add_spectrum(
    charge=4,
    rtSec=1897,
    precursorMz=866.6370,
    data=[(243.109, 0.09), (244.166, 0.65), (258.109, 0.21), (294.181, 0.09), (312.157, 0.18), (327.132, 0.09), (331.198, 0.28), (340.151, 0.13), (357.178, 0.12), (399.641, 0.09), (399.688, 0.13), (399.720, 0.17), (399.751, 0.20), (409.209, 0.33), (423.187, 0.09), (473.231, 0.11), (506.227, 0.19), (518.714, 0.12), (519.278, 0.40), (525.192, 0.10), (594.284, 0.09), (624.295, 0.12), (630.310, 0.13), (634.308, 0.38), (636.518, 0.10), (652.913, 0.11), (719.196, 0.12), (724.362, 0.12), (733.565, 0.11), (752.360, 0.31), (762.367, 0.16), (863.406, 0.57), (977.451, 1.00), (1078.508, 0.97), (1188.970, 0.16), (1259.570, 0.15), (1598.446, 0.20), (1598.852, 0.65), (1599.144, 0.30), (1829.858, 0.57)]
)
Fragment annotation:
y2+ +PK	244.166
y3+ +S	331.198
y5+ +ST	519.278
y6+ +D	634.308
y7+ +Q	762.367
y8+ +T	863.406
y9+ +N	977.451
y10+ +T	1078.508
y17+	1829.858
b2+ +QE	258.109
b3+ +V	357.178
b6+ +TTA	630.310
b3-NH3+	340.151
int. QN	243.109
int. PPV	294.181
int. PVD	312.157
int. PPVD	409.209
int. PPVDTN	624.295
Call: QEVTTASNEDTESQNPPVDTNQTNTQDSTSPK (confidence 90%)
Molecular formula: C137H219N41O64; Calculated monoisotopic mass: 3462.5143 Da; Intensity explained: 63%; Bond coverage: 12 of 31; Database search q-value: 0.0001; Residues the ladder does not order: Q1-E2, T4-A6, S7-N15, P16-Q22, S28-T29, P31-K32

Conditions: The specimen is from Schistosoma mansoni. Sample details: material: esophageal fragment; time: adult, 45 days after mouse infection. The proteins were cleaved with trypsin.